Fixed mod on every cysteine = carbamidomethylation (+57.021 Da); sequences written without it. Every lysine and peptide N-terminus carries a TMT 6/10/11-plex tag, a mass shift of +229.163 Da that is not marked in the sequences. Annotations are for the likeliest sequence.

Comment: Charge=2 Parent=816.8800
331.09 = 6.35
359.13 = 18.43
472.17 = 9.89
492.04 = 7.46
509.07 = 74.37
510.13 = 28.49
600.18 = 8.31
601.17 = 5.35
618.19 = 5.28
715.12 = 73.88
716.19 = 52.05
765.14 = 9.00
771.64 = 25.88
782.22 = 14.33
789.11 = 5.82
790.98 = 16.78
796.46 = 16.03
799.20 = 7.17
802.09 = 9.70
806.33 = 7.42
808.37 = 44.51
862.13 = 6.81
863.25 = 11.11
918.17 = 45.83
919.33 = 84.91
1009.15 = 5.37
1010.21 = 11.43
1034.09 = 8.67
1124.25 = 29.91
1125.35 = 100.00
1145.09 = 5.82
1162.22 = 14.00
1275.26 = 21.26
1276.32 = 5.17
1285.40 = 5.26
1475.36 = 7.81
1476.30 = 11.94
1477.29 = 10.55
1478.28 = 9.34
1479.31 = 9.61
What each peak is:
y4 509.07
y7 +FFD 918.17
b1 +E 359.13
b2 +I 472.17
b3 +Q 600.18
b4 +D 715.12
b5 +F 862.13
b6 +F 1009.15
b7 +D 1124.25
y4-NH3 492.04
y4 iso1 510.13
Call: EIQDFFDCSSR, confident, 99%
Modified residues: only the fixed ones | Calculated monoisotopic mass: 1631.7453 Da | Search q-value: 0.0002

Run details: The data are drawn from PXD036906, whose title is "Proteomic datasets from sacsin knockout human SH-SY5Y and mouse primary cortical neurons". Source species: Mus musculus. Digestion enzyme: trypsin. Dissociation method: CID. Fragment tolerance: 0.5 m/z.